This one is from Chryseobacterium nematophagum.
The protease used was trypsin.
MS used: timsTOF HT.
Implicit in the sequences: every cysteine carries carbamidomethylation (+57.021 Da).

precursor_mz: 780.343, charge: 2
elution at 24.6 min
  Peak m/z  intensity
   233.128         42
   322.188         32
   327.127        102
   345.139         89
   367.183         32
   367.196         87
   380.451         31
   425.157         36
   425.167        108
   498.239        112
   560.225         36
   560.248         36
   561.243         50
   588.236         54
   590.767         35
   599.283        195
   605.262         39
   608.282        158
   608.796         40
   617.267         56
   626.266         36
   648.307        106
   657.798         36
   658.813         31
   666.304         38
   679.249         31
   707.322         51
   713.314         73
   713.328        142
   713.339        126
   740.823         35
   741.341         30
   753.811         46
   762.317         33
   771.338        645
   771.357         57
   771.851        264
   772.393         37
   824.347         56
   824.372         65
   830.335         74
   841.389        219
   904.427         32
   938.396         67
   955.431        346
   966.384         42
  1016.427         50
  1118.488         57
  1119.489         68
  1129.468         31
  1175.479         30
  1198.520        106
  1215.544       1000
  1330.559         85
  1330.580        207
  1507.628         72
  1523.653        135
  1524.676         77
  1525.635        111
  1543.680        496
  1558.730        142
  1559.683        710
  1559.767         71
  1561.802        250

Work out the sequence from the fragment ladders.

Precursor neutral mass is 1558.671 Da (m/z 780.343, charge state 2+).

y ions, from the C-terminus, starting at water plus a proton (19.018):
y(n) 367.196: +348.178 = an unresolved gap
y(n) 498.239: +131.043 = M
y(n) 599.283: +101.044 = T
y(n) 713.328: +114.045 = N
y(n) 841.389: +128.061 = Q
y(n) 955.431: +114.042 = N
y(n) 1118.488: +163.057 = Y
y(n) 1215.544: +97.056 = P
y(n) 1330.580: +115.036 = D
From the last y ion up to MH+: 229.10 = a gap that fits Q + T (order open)

The b series is read from the N-terminus and starts from a proton (1.007):
b(n) 345.139: +344.132 = an unresolved gap
b(n) 605.262: +260.123 = a gap that fits L/I + M(+15.99), or P + Y (order open)

So far the sequence reads <gap 229.10>DPYNQNTM<gap 348.178>, with masses in place of the unread parts.

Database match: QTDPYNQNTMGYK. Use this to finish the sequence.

229.10 = QT (calculated 229.106)
348.178 = GYK (calculated 348.180)
Calculated mass 1558.672 Da; observed 1558.671 Da.

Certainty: very strong, 99%
Matched peaks: 327.127 is b3-H2O, 345.139 is b3, 367.196 is y3, 425.167 is b4-NH3, 498.239 is y4, 588.236 is b5-NH3, 599.283 is y5, 605.262 is b5, 608.282 is y10^2+, 617.267 is internal-PYNQN, 707.322 is y12-H2O^2+, 713.328 is y6, 771.338 is precursor-H2O^2+, 824.372 is y7-NH3, 830.335 is b7-NH3, 841.389 is y7, 938.396 is y8-NH3, 955.431 is y8, 1118.488 is y9, 1119.489 is y9 13C, 1175.479 is b10-H2O, 1198.520 is y10-NH3, 1215.544 is y10, 1330.580 is y11, 1559.683 is precursor